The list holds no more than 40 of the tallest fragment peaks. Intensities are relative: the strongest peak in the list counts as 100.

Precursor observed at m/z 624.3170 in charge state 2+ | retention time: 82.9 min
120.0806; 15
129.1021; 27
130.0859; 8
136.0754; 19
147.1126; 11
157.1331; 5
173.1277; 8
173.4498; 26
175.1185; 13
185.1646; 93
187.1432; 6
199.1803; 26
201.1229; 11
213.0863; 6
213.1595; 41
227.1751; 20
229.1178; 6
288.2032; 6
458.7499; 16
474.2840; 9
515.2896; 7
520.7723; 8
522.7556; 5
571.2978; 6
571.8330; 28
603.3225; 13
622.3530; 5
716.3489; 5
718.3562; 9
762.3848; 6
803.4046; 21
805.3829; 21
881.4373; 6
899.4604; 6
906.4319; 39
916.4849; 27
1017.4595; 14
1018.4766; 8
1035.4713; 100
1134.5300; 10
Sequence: IVETSDEWIR
ID confidence: confident
Not ruled out: none found
Modified residues: none
Formula: C55H86N14O19
Precursor error: +0.1 ppm
Bonds covered: 9 of 9
From protein: Beta-ketoacyl-[acyl-carrier-protein] synthase III (fabH, A0A3E2V902)
Position in protein: 25-34
Residues the ladder does not order: none
Annotation: y1 at 175.1185, a2 at 185.1646, int(VE-CO) at 201.1229, b2 at 213.1595, int(VE) at 229.1178, y2 at 288.2032, y3 at 474.2840, y4 at 603.3225, y5 at 718.3562, y6 at 805.3829, y7 at 906.4319, y8-H2O at 1017.4595, y8 at 1035.4713, y9 at 1134.5300

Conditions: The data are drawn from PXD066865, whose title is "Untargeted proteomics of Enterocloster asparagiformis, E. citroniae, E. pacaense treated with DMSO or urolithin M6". Recorded for this sample: material: cell lysate; treatment: vehicle (DMSO); time: 4 h. Proteins were cut into peptides with trypsin. Acquired on Orbitrap Fusion.